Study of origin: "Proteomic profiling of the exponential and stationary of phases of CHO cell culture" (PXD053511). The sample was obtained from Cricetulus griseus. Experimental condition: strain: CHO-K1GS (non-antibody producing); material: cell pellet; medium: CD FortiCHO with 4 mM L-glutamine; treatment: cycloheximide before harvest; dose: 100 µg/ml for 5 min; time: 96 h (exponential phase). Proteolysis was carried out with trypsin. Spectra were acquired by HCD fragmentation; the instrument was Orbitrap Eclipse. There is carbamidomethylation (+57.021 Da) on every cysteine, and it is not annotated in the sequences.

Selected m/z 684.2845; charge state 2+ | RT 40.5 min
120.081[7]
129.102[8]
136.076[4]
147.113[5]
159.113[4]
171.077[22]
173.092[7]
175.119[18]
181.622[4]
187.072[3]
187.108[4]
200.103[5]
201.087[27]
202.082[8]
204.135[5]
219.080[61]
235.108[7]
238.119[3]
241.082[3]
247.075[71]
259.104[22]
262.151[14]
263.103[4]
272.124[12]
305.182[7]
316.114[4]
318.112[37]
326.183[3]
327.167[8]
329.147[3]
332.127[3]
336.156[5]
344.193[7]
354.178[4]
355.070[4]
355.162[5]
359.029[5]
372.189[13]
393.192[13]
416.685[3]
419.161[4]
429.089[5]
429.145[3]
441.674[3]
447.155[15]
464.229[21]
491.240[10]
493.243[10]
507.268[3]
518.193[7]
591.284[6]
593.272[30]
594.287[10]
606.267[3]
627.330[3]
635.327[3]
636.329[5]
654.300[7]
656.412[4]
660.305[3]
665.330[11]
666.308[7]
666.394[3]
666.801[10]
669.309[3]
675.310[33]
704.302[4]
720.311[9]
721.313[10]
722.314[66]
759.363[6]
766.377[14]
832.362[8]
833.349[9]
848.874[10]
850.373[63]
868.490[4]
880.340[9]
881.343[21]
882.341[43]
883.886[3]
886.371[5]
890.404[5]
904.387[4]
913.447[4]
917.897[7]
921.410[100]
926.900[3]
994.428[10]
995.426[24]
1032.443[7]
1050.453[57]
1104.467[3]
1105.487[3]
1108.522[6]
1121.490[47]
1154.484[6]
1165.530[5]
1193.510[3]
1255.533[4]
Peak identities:
173.092 → internal-AE-CO
175.119 → y1
200.103 → internal-AQ
201.087 → internal-AE
219.080 → a2
247.075 → b2
262.151 → y2
272.124 → internal-AEA
318.112 → b3
329.147 → internal-EAQ
332.127 → internal-MAE
393.192 → y3
416.685 → y7-H2O++
419.161 → a4
429.145 → b4-H2O
447.155 → b4
464.229 → y4
518.193 → b5
593.272 → y5
704.302 → y6-H2O
722.314 → y6
832.362 → y7-H2O
833.349 → y7-NH3
850.373 → y7
904.387 → y8-NH3
921.410 → y8
1032.443 → y9-H2O
1050.453 → y9
1104.467 → y10-NH3
1121.490 → y10
Match: DMAEAQEEAMSR [99%]
PTMs: none
Theoretical neutral mass: 1366.5493 Da
Mass error: +3.7 ppm
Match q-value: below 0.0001
Neutral mass: 1366.554 Da
Residues the ladder does not order: D1-M2